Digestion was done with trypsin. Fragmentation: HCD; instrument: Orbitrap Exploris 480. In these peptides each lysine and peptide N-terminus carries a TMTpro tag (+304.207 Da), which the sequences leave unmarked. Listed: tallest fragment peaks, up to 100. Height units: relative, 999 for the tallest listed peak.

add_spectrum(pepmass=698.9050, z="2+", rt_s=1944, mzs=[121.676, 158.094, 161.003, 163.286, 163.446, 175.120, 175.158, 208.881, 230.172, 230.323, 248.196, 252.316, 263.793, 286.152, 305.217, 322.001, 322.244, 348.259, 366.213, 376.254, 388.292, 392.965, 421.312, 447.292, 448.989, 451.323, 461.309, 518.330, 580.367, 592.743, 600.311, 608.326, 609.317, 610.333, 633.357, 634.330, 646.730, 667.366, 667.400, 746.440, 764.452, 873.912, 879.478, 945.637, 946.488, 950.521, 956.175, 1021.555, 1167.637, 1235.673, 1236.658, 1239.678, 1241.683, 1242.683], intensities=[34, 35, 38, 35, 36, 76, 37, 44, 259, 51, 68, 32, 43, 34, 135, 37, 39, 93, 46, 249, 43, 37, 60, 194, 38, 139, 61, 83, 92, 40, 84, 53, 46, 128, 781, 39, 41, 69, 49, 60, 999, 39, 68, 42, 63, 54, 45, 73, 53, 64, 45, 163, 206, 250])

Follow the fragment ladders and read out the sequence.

At charge 2+, a precursor m/z of 698.9050 gives a neutral mass of 1395.795 Da.

y series, C-terminal residue first, counted from water plus a proton (19.018):
y1 451.323: +432.305 = K(+304.21)
y2 580.367: +129.044 = E
y3 667.400: +87.033 = S
y4 764.452: +97.052 = P
y5 879.478: +115.026 = D
y6 950.521: +71.043 = A
y7 1021.555: +71.034 = A
Going from the last y ion to the whole peptide (MH+): 375.25 = A with the terminal +304.21

b ladder, read from the N-terminal end, beginning with a proton (1.007):
b1 376.254: +375.247 = A with the terminal +304.21
b2 447.292: +71.038 = A
b3 518.330: +71.038 = A
b4 633.357: +115.027 = D
b ion 946.488: +313.131 = a gap (residues unknown)
MH+ minus water minus the last b ion: 432.30 = K(+304.21)

The matched sequence, AAADPSEK, has a theoretical mass of 1395.785 Da.

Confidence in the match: confident
Labelled peaks: whole tag (305.217), a1 (348.259), b1 (376.254), b2 (447.292), y1 (451.323), b3 (518.330), y2 (580.367), b4 (633.357), y3 (667.400), y4-H2O (746.440), y4 (764.452), y5 (879.478), b7 (946.488), y6 (950.521), y7 (1021.555)